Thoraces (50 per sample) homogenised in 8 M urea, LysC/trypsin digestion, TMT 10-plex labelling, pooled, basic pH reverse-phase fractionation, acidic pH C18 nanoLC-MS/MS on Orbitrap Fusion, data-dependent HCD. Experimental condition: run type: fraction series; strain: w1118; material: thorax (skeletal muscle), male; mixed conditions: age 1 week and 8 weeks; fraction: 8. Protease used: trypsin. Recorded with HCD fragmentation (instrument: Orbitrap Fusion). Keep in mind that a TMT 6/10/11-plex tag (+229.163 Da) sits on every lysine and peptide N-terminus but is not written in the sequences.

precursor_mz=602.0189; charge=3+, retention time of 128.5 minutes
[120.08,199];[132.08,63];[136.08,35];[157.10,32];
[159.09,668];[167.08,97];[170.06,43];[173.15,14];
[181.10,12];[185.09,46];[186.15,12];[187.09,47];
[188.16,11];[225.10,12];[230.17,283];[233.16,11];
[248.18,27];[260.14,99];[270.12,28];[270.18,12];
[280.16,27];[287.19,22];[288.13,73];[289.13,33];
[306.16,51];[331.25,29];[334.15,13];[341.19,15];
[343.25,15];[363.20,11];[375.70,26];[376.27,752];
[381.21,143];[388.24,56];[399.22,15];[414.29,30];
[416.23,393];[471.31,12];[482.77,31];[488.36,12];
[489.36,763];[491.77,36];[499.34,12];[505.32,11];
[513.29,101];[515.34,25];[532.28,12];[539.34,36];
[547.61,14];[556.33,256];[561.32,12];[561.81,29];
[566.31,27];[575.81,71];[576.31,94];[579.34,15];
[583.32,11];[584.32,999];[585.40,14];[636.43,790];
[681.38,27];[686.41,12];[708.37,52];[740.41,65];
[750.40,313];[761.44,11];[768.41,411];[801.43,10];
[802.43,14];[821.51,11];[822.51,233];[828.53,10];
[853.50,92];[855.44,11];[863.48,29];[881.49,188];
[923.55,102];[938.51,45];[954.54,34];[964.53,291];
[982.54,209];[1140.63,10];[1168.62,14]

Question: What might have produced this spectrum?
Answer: GEPAPSLTWFLK
How sure: secure

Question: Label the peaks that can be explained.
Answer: 120.08 imm. F, 157.10 int PS-CO, 159.09 imm. W, 167.08 int PS-H2O, 185.09 int PS, 230.17 intact tag, 260.14 int TW-CO, 270.12 int TW-H2O, 287.19 b1, 288.13 int TW, 306.16 int WF-CO, 334.15 int WF, 376.27 y1, 388.24 a2, 399.22 int PSLT, 416.23 b2, 489.36 y2, 513.29 b3, 556.33 a4, 566.31 b4-H2O, 584.32 b4, 636.43 y3, 681.38 b5, 740.41 a6, 750.40 b6-H2O, 768.41 b6, 822.51 y4, 853.50 a7, 863.48 b7-H2O, 881.49 b7, 923.55 y5, 954.54 a8, 964.53 b8-H2O, 982.54 b8, 1140.63 a9, 1168.62 b9

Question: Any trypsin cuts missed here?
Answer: No site was missed.